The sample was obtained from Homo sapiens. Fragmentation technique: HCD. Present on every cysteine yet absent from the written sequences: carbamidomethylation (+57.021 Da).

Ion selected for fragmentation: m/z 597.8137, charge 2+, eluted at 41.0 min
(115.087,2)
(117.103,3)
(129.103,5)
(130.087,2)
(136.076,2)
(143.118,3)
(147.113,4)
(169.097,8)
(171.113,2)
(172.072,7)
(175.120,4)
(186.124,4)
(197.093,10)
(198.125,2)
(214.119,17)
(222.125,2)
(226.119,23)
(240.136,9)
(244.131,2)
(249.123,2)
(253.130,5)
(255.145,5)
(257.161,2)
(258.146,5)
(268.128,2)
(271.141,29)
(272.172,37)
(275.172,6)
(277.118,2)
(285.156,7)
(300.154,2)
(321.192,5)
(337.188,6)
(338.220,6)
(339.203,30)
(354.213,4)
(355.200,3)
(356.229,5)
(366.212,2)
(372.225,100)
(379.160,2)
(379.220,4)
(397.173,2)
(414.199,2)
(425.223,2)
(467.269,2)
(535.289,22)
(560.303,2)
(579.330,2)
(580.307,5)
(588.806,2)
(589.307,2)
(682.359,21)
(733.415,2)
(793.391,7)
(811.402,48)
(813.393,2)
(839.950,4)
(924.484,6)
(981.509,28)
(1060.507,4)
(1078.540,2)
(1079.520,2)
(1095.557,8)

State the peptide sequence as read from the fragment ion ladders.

With m/z 597.8137 and charge 2+, the precursor has a neutral mass of 1193.613 Da.

From the C-terminus, the y series, with water plus one proton (19.018) as its origin:
y1 147.113: +128.095 = K
y2 275.172: +128.059 = Q
y3 372.225: +97.053 = P
y4 535.289: +163.064 = Y
y5 682.359: +147.070 = F
y6 811.402: +129.043 = E
y7 924.484: +113.082 = L/I
y8 981.509: +57.025 = G
y9 1095.557: +114.048 = N
How far from the last y ion to MH+? 99.06 = V

From a start of one proton (1.007), the b ions read from the N-terminal end:
b2 214.119: +213.112 = possibly G + R, or N + V (order not shown)
b3 271.141: +57.022 = G

The spectrum is assigned to VNGIEFYPQK, calculated mass 1193.608 Da. The steps do not tell L from I, so the letters chosen there are not shown by the ladders.

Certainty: firm, 99%
Ions assigned:
y3	372.225
y6	811.402
b3	271.141
y8	981.509
internal-PQ	226.119
y4	535.289
y5	682.359
b2	214.119
b2-17	197.093
y9	1095.557
internal-NG	172.072
internal-NGI	285.156
y6-18	793.391
y7	924.484
y2	275.172
y2-17	258.146
b3-18	253.130
y1-18	129.103
y1	147.113
y3-18	354.213
a2	186.124
internal-GI-28	143.118
y3-17	355.200
y2-18	257.161
precursor-18(2+) M+1	589.307
precursor-18(2+)	588.806
internal-GI	171.113
imm. Y	136.076
internal-EF	277.118
b4-18	366.212
internal-PQ-28	198.125
internal-EF-28	249.123
y1-17	130.087
internal-NGIE	414.199